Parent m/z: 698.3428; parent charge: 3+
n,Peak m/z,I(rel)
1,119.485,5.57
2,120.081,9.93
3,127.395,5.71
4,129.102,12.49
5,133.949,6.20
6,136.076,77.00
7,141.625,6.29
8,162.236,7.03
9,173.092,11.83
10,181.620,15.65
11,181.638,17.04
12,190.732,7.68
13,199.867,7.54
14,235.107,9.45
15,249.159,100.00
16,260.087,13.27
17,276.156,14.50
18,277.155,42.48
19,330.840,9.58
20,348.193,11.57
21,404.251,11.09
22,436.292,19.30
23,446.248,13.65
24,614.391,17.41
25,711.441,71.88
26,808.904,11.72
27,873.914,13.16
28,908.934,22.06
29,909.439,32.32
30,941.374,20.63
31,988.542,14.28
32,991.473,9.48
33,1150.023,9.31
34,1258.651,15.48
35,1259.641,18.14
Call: LYAEDGSVDFNGNPPLKEK (90%)
Modifications: none | Theoretical neutral mass: 2092.0113 Da | Intensity explained: 71% | From protein: Protein NRT1/ PTR FAMILY 8.3 (NPF8.3, P46032) | Protein's organism: Arabidopsis thaliana | Residues whose order the peaks leave open: L1-Y2, D5-V8, D9-N13, P15-L16, E18-K19
Fragment assignments:
276.156 → y2
404.251 → y3
614.391 → y5
711.441 → y6
1258.651 → y11
808.904 → y15 2+
908.934 → y17 2+
277.155 → b2
348.193 → b3
909.439 → b17 2+
129.102 → y1-H2O
249.159 → a2
235.107 → YA internal
260.087 → DGS internal
436.292 → PPLK internal
120.081 → imm(F)
136.076 → imm(Y)

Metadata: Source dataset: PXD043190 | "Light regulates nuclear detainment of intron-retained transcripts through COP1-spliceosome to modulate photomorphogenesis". Source organism: Arabidopsis thaliana. The sample: genotype: DCS1 overexpression (YFP tag); treatment: immunoprecipitation bait DCS1 (YFP tag). The sample was digested using trypsin. Which instrument and fragmentation? Orbitrap Fusion and HCD.